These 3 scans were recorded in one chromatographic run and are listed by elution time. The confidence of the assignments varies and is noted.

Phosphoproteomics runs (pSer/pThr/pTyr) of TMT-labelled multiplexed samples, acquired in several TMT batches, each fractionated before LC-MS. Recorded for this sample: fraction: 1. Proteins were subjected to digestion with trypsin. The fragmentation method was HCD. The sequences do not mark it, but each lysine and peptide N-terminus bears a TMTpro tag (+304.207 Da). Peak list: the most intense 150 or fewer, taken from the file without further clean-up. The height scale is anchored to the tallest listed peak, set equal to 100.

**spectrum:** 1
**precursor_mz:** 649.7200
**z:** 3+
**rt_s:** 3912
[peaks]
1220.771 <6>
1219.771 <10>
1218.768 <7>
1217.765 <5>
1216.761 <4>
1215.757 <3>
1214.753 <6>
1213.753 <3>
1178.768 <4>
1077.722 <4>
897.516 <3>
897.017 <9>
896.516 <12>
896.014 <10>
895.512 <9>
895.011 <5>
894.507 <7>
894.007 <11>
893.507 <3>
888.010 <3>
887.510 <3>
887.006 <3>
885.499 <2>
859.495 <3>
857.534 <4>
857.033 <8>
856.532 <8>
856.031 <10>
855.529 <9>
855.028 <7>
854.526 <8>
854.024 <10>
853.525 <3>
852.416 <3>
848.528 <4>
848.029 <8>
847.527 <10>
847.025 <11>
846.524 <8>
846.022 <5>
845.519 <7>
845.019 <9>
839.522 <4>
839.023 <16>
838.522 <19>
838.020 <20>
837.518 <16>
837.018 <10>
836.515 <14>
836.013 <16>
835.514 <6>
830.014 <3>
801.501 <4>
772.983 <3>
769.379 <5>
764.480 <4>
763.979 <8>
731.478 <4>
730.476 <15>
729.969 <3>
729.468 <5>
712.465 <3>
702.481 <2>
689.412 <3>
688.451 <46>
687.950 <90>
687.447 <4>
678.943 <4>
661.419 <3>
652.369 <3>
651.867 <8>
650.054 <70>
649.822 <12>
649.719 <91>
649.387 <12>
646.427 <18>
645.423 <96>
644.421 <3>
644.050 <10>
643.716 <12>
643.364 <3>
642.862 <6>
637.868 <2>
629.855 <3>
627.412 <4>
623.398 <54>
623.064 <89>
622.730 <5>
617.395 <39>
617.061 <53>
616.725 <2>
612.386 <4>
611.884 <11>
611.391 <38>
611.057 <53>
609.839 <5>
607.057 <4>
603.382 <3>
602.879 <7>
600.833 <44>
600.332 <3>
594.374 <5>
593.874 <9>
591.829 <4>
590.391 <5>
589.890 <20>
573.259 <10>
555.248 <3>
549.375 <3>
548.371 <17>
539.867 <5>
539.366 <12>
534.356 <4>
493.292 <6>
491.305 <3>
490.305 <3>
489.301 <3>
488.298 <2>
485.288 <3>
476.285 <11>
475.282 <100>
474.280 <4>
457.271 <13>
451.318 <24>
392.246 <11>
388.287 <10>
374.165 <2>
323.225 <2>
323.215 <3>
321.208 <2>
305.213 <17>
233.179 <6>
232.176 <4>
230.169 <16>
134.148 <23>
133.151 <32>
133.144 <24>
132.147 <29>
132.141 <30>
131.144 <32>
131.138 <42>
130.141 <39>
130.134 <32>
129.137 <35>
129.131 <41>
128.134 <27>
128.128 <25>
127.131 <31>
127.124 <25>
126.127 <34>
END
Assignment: ST(+79.97)PVTKPPK
Estimated probability: 0.99
Competing matches: -
Error: -2.1 ppm
Bond coverage: 7 of 8
Observed mass: 1946.138 Da
Peak annotations: 126.127 (tag reporter); 127.124 (tag reporter); 127.131 (tag reporter); 128.128 (tag reporter); 128.134 (tag reporter); 129.131 (tag reporter); 129.137 (tag reporter); 130.134 (tag reporter); 130.141 (tag reporter); 131.138 (tag reporter); 131.144 (tag reporter); 132.141 (tag reporter); 132.147 (tag reporter); 133.144 (tag reporter); 133.151 (tag reporter); 134.148 (tag reporter); 305.213 (cleaved tag); 323.215 (y3^2); 392.246 (b1); 451.318 (y1); 475.282 (b2-H3PO4); 476.285 (b2-H3PO4 isotope); 534.356 (int TK); 539.366 (y4^2); 539.867 (y4^2 isotope); 548.371 (y2); 549.375 (y2 isotope); 555.248 (b2-H2O); 573.259 (b2); 589.890 (y5^2); 590.391 (y5^2 isotope); 602.879 (b6-H3PO4^2); 603.382 (b6-H3PO4^2 isotope); 617.061 (p-H3PO4^3); 617.395 (p-H3PO4^3 isotope); 627.412 (y3-H2O); 642.862 (b6-H2O^2); 643.364 (b6-H2O^2 isotope); 643.716 (p-H2O^3); 644.050 (p-H2O^3 isotope); 645.423 (y3); 646.427 (y3 isotope); 649.719 (p^3); 650.054 (p^3 isotope); 651.867 (b6^2); 652.369 (b6^2 isotope); 678.943 (y7-H2O^2); 687.950 (y7^2); 688.451 (y7^2 isotope); 729.468 (y8-H3PO4^2); 729.969 (y8-H3PO4^2 isotope); 730.476 (int PVTK); 731.478 (int PVTK isotope); 769.379 (b4); 852.416 (b5-H2O); 1077.722 (y4); 1178.768 (y5)

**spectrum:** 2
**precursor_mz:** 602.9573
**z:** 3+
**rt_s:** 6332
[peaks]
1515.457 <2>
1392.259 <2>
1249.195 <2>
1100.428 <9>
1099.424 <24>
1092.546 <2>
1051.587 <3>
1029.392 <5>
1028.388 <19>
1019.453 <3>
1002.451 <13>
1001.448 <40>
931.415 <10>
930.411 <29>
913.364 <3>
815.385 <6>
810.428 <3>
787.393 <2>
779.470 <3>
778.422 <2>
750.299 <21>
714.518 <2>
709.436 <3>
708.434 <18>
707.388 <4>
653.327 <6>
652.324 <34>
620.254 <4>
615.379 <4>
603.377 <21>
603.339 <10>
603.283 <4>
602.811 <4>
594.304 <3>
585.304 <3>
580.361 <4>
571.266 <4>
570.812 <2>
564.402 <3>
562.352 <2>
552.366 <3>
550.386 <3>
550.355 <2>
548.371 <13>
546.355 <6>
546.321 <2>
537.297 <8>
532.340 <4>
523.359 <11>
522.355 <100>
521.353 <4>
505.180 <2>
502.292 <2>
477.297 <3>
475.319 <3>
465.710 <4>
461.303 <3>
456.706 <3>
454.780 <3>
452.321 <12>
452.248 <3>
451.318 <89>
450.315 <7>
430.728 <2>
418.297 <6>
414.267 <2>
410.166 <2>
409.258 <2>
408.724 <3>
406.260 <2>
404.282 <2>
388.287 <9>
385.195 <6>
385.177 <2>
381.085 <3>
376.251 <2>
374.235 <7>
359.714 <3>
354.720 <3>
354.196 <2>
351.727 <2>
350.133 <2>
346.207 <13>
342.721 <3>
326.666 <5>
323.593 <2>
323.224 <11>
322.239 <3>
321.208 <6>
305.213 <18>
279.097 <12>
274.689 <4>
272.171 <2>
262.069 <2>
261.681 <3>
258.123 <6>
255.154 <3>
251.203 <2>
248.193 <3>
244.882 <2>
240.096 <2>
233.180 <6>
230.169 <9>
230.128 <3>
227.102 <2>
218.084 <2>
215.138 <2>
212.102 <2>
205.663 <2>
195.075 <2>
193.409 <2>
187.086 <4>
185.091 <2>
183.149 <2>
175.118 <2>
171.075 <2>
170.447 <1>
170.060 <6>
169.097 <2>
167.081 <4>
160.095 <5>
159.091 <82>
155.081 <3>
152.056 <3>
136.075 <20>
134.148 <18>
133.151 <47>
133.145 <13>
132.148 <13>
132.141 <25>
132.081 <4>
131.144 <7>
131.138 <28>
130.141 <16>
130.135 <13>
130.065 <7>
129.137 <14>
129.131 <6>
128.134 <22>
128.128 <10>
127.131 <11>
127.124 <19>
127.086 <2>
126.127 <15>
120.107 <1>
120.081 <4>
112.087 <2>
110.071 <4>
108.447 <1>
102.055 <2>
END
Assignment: S(+79.97)YDYDAWAK
Estimated probability: 0.99
Competing matches: -
Error: -1.2 ppm
Bond coverage: 6 of 8
Observed mass: 1805.850 Da
Peak annotations: 126.127 (tag reporter); 127.124 (tag reporter); 127.131 (tag reporter); 128.128 (tag reporter); 128.134 (tag reporter); 129.131 (tag reporter); 129.137 (tag reporter); 130.135 (tag reporter); 130.141 (tag reporter); 131.138 (tag reporter); 131.144 (tag reporter); 132.141 (tag reporter); 132.148 (tag reporter); 133.145 (tag reporter); 133.151 (tag reporter); 134.148 (tag reporter); 136.075 (imm. Y); 159.091 (imm. W); 160.095 (imm. W isotope); 230.128 (int AW-CO); 258.123 (int AW); 261.681 (y2^2); 279.097 (int YD); 305.213 (cleaved tag); 346.207 (y3-NH3^2); 350.133 (int YDA); 354.720 (y3^2); 451.318 (y1); 452.321 (y1 isotope); 522.355 (y2); 523.359 (y2 isotope); 537.297 (b2-H3PO4); 652.324 (b3-H3PO4); 653.327 (b3-H3PO4 isotope); 708.434 (y3); 709.436 (y3 isotope); 750.299 (b3); 779.470 (y4); 815.385 (b4-H3PO4); 913.364 (b4); 930.411 (b5-H3PO4); 931.415 (b5-H3PO4 isotope); 1001.448 (b6-H3PO4); 1002.451 (b6-H3PO4 isotope); 1028.388 (b5); 1029.392 (b5 isotope); 1099.424 (b6); 1100.428 (b6 isotope)

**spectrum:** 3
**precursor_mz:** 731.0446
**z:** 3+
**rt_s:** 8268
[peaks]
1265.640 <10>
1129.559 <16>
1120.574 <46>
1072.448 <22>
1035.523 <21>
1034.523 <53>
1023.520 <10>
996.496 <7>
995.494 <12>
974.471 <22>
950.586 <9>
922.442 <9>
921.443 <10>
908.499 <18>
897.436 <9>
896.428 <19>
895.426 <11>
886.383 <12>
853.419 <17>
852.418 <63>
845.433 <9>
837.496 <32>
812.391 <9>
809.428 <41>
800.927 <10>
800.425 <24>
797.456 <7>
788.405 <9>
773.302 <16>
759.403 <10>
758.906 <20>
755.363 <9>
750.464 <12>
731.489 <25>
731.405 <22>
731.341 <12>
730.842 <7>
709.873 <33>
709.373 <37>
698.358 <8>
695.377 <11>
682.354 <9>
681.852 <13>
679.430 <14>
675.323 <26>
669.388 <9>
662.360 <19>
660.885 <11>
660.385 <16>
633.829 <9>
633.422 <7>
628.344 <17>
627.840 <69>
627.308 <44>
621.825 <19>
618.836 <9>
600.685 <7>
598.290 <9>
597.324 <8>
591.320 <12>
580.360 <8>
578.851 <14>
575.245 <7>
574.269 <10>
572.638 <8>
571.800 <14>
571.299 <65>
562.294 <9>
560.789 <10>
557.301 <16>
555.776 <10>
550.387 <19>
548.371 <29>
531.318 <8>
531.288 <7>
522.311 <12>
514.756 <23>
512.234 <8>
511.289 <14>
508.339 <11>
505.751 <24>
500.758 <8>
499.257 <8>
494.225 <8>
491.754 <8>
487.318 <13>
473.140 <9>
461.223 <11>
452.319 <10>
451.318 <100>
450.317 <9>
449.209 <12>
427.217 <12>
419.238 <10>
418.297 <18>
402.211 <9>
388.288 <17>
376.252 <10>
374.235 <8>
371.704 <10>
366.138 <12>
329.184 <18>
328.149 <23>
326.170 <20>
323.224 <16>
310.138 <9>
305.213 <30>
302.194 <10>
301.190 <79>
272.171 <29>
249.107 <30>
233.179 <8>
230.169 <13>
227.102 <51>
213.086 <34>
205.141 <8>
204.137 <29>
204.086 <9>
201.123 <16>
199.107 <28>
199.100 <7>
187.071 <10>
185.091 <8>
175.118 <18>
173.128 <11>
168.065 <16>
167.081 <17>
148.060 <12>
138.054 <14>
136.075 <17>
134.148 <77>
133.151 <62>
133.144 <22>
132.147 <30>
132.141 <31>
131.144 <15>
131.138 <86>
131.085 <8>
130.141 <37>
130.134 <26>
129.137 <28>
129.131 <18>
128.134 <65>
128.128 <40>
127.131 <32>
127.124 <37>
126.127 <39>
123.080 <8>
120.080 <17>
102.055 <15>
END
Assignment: RGSET(+79.97)LILYVTPEVTE
Estimated probability: 0.80
Competing matches: RGS(+79.97)ETLILYVTPEVTE (confidence 0.10)
Observed mass: 2190.112 Da
Peak annotations, assuming the first: 102.055 (imm. E); 126.127 (tag reporter); 127.124 (tag reporter); 127.131 (tag reporter); 128.128 (tag reporter); 128.134 (tag reporter); 129.131 (tag reporter); 129.137 (tag reporter); 130.134 (tag reporter); 130.141 (tag reporter); 131.138 (tag reporter); 131.144 (tag reporter); 132.141 (tag reporter); 132.147 (tag reporter); 133.144 (tag reporter); 133.151 (tag reporter); 134.148 (tag reporter); 136.075 (imm. Y); 148.060 (y1); 249.107 (y2); 305.213 (cleaved tag); 310.138 (int TPE-H2O); 326.170 (int PEV); 328.149 (int TPE); 427.217 (int VTPE); 449.209 (b5-H2O^2); 505.751 (b6-H2O^2); 514.756 (b6^2); 522.311 (b7-H3PO4^2); 562.294 (b7-H2O^2); 571.299 (b7^2); 571.800 (b7^2 isotope); 574.269 (y5); 578.851 (b8-H3PO4^2); 618.836 (b8-H2O^2); 627.840 (b8^2); 628.344 (b8^2 isotope); 660.385 (b9-H3PO4^2); 660.885 (b9-H3PO4^2 isotope); 675.323 (y6); 709.373 (b9^2); 709.873 (b9^2 isotope); 758.906 (b10^2); 759.403 (b10^2 isotope); 800.425 (b11-H2O^2); 800.927 (b11-H2O^2 isotope); 809.428 (b11^2)